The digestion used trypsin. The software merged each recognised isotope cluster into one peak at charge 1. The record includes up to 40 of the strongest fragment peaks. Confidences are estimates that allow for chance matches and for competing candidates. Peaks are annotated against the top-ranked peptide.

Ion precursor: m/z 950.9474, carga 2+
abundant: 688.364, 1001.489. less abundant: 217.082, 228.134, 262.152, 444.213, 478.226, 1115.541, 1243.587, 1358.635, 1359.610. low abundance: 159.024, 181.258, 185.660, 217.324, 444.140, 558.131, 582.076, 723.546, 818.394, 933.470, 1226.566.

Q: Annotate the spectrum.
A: 217.082 (b(2)), 228.134 (int. IN), 262.152 (y(2)), 444.213 (b(4)), 478.226 (y(4)), 688.364 (y(6)), 1001.489 (y(9)), 1115.541 (y(10)), 1226.566 (y(11)-NH3), 1243.587 (y(11)), 1358.635 (y(12))

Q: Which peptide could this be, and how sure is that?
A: SEINVDQNPSEPLSESR [99%]

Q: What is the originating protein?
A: Trithorax group protein osa (LOC113499557, A0A7E5W5B5, Trichoplusia ni), residues 11 to 27.

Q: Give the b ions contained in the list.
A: b2 and b4.

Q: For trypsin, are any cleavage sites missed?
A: The peptide contains none.

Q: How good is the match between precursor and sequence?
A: Compared with the calculated m/z (950.9478), the error amounts to -0.4 ppm.